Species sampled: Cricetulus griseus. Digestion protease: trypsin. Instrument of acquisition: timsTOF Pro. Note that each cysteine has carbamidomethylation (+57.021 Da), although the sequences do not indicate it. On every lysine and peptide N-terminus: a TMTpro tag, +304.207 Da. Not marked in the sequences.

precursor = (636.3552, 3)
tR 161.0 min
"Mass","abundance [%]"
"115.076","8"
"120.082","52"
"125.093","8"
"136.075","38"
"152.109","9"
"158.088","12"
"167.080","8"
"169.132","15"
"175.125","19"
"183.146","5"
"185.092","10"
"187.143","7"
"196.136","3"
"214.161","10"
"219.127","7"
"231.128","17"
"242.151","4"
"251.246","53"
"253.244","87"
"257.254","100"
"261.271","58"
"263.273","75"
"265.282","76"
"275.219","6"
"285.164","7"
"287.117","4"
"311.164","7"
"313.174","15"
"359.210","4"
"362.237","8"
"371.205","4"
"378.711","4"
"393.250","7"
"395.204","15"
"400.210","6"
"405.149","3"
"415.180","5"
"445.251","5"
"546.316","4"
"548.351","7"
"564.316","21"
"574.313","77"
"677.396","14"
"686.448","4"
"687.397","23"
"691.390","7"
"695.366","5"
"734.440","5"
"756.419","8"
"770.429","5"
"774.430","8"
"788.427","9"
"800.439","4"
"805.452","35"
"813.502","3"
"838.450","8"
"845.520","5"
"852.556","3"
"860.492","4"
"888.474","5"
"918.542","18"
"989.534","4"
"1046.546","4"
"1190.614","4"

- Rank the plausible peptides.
  GPDLSNTLQIFLER 0.99

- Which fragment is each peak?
  564.32 y4; 677.40 y5 +I; 805.45 y6 +Q; 918.54 y7 +L; 445.25 y11+++; 362.24 b1 +G; 574.31 b3 +PD; 687.40 b4 +L; 774.43 b5 +S; 888.47 b6 +N; 989.53 b7 +T; 788.43 y6-NH3; 756.42 b5-H2O; 546.32 a3; 120.08 Imm-F